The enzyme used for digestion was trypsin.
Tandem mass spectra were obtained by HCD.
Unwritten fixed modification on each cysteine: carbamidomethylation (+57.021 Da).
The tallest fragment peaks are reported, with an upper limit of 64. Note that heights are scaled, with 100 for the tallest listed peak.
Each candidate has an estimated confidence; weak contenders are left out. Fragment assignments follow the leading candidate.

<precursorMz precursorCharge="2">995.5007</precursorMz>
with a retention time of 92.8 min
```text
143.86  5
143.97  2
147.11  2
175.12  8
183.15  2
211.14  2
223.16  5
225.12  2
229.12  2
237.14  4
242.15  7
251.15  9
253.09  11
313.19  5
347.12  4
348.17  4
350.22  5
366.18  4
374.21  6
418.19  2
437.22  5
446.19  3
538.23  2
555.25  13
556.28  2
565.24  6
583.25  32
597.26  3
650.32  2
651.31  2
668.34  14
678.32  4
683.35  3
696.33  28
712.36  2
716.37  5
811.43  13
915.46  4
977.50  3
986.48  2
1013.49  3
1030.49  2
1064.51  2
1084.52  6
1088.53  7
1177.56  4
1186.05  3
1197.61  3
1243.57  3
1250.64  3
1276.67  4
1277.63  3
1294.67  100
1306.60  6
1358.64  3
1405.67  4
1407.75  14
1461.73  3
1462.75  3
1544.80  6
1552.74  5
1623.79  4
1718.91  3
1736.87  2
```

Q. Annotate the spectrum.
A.
175.12  y1+
183.15  internal LP-CO
211.14  internal LP
223.16  internal HL-CO
237.14  internal VH
251.15  internal HL
347.12  b4+
350.22  internal VHL
418.19  a5+
446.19  b5+
555.25  a6+
565.24  b6-H2O+
583.25  b6+
668.34  a7+
678.32  b7-H2O+
696.33  b7+
712.36  y6+
811.43  y7+
977.50  b10+
986.48  precursor-H2O++
1013.49  y9+
1084.52  y10+
1197.61  y11+
1276.67  y12-H2O+
1277.63  y12-NH3+
1294.67  y12+
1407.75  y13+
1544.80  y14+

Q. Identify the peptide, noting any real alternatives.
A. {"SSGDVHLPIASDVSTFTTR": "confident"}

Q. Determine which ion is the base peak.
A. The peak at m/z 1294.67 is the ion y12+, which here means the last 12 residues (PIASDVSTFTTR), charge 1+.

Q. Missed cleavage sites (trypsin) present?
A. No, none.

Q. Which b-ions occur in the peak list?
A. b4, b5, b6, b7 and b10.